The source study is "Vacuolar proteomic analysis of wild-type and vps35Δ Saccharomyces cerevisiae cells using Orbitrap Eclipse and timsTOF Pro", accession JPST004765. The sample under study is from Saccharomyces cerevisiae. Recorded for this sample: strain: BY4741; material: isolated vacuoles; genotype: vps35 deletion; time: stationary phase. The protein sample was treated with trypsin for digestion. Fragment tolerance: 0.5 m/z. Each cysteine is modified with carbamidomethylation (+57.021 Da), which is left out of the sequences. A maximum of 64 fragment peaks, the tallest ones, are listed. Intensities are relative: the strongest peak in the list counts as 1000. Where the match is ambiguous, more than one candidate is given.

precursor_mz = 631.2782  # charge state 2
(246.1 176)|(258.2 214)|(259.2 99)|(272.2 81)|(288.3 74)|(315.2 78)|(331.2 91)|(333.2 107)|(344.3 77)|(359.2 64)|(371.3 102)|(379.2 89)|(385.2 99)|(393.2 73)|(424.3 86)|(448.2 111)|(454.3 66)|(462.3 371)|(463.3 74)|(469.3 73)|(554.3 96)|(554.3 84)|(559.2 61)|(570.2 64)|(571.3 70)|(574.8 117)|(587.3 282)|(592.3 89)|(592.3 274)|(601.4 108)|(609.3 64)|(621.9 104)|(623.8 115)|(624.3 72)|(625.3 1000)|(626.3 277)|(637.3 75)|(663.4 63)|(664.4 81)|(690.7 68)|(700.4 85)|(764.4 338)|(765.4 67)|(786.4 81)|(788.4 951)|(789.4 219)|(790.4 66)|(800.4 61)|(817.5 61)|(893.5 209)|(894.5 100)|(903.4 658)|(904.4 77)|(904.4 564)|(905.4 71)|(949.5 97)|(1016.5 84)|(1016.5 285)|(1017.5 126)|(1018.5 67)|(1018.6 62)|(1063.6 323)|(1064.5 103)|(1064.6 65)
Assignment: GGMLDYYEGTR (firm)
Mods: none
Theoretical neutral mass: 1260.5445 Da
Backbone bonds with an ion: 6 of 10
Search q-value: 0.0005
Source protein: Mannan endo-1,6-alpha-mannosidase DFG5 (DFG5, Q05031)
Protein positions: 46-56
Species: Saccharomyces cerevisiae
Peptide ends: one end was not made by the enzyme
Assigned peaks:
ion	m/z
b3	246.1
y2-H2O	258.2
y3-H2O	315.2
a4	331.2
y3	333.2
b4	359.2
y4	462.3
y4 isotope	463.3
a6	609.3
y5	625.3
y5 isotope	626.3
b6	637.3
y6	788.4
y6 isotope	789.4
b7	800.4
y7	903.4
y7 isotope	904.4
y8	1016.5
y8 isotope	1017.5